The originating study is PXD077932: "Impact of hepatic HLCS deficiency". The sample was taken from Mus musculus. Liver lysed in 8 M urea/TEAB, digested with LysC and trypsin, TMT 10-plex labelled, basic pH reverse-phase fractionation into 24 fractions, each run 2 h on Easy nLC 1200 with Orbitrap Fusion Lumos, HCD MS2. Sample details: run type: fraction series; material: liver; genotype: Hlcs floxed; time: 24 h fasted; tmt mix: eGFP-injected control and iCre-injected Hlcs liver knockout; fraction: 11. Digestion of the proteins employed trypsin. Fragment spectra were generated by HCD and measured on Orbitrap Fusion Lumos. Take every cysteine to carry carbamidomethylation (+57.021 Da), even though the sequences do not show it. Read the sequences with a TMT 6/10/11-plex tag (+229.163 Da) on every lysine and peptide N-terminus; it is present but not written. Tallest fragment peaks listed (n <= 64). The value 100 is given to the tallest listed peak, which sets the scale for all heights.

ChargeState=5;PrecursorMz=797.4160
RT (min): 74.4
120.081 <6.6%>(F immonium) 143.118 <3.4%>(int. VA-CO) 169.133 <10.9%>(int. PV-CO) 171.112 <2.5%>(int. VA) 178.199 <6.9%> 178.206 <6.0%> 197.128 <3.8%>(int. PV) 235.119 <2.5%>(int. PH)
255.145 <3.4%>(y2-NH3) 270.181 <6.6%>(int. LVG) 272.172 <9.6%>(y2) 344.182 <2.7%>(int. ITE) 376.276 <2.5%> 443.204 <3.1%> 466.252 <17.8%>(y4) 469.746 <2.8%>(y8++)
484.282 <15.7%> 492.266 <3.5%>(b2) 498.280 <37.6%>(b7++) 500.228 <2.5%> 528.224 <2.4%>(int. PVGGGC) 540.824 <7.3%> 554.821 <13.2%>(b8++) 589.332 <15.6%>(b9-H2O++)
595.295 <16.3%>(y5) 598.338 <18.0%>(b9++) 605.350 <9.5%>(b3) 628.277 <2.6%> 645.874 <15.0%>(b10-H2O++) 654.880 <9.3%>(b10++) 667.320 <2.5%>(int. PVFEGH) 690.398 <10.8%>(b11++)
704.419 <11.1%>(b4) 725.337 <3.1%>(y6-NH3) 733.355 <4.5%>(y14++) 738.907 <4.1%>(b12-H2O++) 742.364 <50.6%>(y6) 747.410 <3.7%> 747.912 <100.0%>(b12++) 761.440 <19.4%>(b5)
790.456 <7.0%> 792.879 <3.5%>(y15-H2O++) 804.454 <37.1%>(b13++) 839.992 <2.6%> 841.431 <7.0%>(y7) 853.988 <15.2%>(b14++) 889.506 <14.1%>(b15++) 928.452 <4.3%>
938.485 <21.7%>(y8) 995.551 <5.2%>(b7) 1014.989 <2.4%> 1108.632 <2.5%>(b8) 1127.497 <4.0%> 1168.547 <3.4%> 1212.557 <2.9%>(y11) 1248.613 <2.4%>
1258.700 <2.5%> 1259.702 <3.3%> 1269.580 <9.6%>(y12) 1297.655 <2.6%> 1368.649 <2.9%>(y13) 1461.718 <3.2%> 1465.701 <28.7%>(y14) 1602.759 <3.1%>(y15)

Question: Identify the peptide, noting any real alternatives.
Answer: DFLVGPHISLADLVAITELM(+15.99)HPVGGGCPVFEGHPR
How sure: near certain, 99%
Runners-up: none

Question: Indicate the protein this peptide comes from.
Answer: Glutathione S-transferase theta-1 (Gstt1, Q64471), residues 156 to 190.